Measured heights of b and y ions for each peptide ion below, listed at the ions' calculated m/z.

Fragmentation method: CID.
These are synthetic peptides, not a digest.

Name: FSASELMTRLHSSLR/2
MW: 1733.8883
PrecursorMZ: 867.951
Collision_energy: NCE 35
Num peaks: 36
288.203 31 y2
306.145 2 b3
375.235 14 y3
393.177 5 b4
462.267 35 y4
485.283 11 y8++
512.250 15 b9++
522.219 15 b5
568.792 8 b10++
599.326 52 y5
607.345 100 y10++
635.304 11 b6
637.322 20 b11++
671.867 29 y11++
680.838 27 b12++
712.410 65 y6
715.383 48 y12++
724.354 41 b13++
750.901 28 y13++
766.344 26 b7
780.896 33 b14++
794.417 60 y14++
868.511 4 y7
969.559 10 y8
1023.493 46 b9
1100.599 9 y9
1136.577 28 b10
1213.683 28 y10
1273.636 35 b11
1342.726 7 y11
1360.668 21 b12
1429.758 4 y12
1447.700 21 b13
1500.795 3 y13
1560.784 68 b14
1587.827 6 y14

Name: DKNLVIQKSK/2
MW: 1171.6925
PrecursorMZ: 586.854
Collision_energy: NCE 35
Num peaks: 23
234.145 10 y2
244.129 18 b2
302.195 2 y5++
342.208 5 b6++
358.172 18 b3
362.240 11 y3
406.237 2 b7++
408.271 5 y7++
465.293 28 y8++
470.285 7 b8++
471.256 44 b4
490.298 22 y4
529.340 100 y9++
570.325 43 b5
603.382 52 y5
683.409 22 b6
702.451 62 y6
811.467 11 b7
815.535 62 y7
929.578 63 y8
939.562 13 b8
1026.594 19 b9
1057.673 1 y9

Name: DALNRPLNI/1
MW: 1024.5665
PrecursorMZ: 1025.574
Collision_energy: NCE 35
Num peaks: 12
300.155 1 b3
359.229 1 y3
414.198 1 b4
456.282 5 y4
570.299 11 b5
612.383 1 y5
667.352 1 b6
726.426 1 y6
780.436 4 b7
839.510 2 y7
894.479 7 b8
910.547 100 y8

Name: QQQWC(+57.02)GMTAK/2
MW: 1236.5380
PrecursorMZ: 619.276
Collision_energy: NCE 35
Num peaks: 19
218.150 4 y2
254.133 1 y5++
257.124 9 b2
319.198 29 y3
385.183 6 b3
427.188 2 y7++
450.238 9 y4
491.218 34 y8++
507.260 71 y5
555.247 23 y9++
571.262 16 b4
667.290 100 y6
731.293 3 b5
788.314 1 b6
853.370 81 y7
919.355 2 b7
981.428 27 y8
1091.440 8 b9
1109.487 6 y9

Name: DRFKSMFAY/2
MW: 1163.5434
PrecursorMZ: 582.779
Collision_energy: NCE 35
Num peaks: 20
182.081 8 y1
253.118 11 y2
272.135 6 b2
274.153 1 b4++
383.189 8 b6++
400.187 6 y3
419.204 32 b3
447.215 2 y7++
456.723 13 b7++
492.242 43 b8++
525.266 100 y8++
531.227 2 y4
547.299 34 b4
618.259 15 y5
634.331 4 b5
746.354 1 y6
765.371 27 b6
893.423 4 y7
912.440 27 b7
983.477 7 b8

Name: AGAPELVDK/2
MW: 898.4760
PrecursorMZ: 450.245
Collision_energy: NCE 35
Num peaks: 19
129.066 1 b2
147.113 1 y1
200.103 23 b3
262.140 7 y2
297.156 1 b4
302.171 1 y5++
350.697 75 y6++
361.208 3 y3
386.216 32 y7++
414.727 2 y8++
426.198 1 b5
474.292 2 y4
539.282 2 b6
603.335 2 y5
638.351 7 b7
700.388 100 y6
753.378 4 b8
771.425 8 y7
828.446 4 y8

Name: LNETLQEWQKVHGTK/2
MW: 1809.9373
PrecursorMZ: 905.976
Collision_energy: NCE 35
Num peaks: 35
305.182 27 y3
357.177 6 b3
399.235 1 y7++
442.241 59 y4
458.225 8 b4
492.275 1 y8++
541.309 37 y5
571.309 11 b5
620.825 3 y10++
669.404 51 y6
677.367 20 y11++
685.359 3 b11++
699.367 11 b6
727.891 45 y12++
753.889 32 b12++
782.399 33 b13++
792.412 43 y13++
797.463 33 y7
828.410 22 b7
832.923 66 b14++
849.434 27 y14++
983.542 100 y8
1014.489 20 b8
1112.585 81 y9
1142.548 20 b9
1240.643 70 y10
1270.643 12 b10
1353.727 34 y11
1369.711 96 b11
1454.775 12 y12
1506.770 64 b12
1563.791 6 b13
1583.818 4 y13
1664.839 1 b14
1697.861 1 y14

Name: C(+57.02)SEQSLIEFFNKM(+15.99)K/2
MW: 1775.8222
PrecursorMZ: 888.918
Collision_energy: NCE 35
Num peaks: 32
248.070 1 b2
294.148 9 y2
377.113 18 b3
422.243 9 y3
480.236 1 y7++
505.171 16 b4
536.286 20 y4
592.203 9 b5
593.320 4 y9++
636.836 4 y10++
683.354 37 y5
700.866 25 y11++
705.287 17 b6
742.348 27 b12++
765.387 23 y12++
808.903 14 y13++
815.866 13 b13++
818.371 23 b7
830.423 71 y6
947.414 13 b8
959.466 100 y7
1072.550 62 y8
1094.482 12 b9
1185.634 27 y9
1241.551 9 b10
1272.666 34 y10
1355.594 7 b11
1400.724 13 y11
1483.689 8 b12
1529.767 3 y12
1616.799 1 y13
1630.724 5 b13

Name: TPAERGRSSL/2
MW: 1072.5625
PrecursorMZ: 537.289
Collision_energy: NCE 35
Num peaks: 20
199.108 5 b2
219.134 5 y2
270.145 9 b3
306.166 3 y3
338.198 71 y6++
384.709 44 b7++
399.187 17 b4
402.720 9 y7++
428.225 19 b8++
438.238 19 y8++
462.267 10 y4
471.741 69 b9++
486.765 29 y9++
519.289 100 y5
555.289 12 b5
612.310 3 b6
675.390 22 y6
768.411 2 b7
804.432 2 y7
875.469 1 y8